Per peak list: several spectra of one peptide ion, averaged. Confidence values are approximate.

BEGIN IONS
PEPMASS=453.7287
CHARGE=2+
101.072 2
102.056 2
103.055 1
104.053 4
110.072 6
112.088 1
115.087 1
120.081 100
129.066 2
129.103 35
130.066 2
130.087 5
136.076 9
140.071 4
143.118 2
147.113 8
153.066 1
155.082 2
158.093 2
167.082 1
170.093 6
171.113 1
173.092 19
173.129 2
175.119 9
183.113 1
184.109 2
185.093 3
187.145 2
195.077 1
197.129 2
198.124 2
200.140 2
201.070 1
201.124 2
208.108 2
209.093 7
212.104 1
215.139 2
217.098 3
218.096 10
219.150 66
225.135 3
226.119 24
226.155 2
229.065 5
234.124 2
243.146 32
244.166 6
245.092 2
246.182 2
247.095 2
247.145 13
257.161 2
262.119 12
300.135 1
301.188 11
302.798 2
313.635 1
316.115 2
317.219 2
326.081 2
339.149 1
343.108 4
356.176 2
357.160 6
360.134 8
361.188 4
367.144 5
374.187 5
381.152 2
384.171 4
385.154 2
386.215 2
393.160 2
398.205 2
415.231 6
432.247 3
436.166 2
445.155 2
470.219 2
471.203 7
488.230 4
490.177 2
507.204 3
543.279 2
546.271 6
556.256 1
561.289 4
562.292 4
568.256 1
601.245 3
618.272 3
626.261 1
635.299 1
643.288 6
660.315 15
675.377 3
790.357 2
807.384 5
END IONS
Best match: VFNMNKPG
Confidence: 99%
Lower-ranked matches: none in contention
PTMs: none
Explained intensity: 55%
Cleavages seen: 6 of 7
Taxon: Escherichia coli
Order taken from the database: P7-G8
Ion assignments:
ion	m/z
immonium F	120.081
a2	219.150
internal NK	243.146
y2	173.092
y6	660.315
b2	247.145
internal FN	262.119
y3	301.188
internal NMN	360.134
y4	415.231
y5	546.271
y6-NH3	643.288
internal MNK	374.187
y7	807.384
b3	361.188
immonium M	104.053
internal NMNK	488.230
internal FNMN	507.204
y7-NH3	790.357
internal FNM	393.160
y2-H2O	155.082
internal KP	226.155
internal FN-CO	234.124
y4-NH3	398.205

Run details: The biological material was derived from Escherichia coli. Acquired with HCD fragmentation.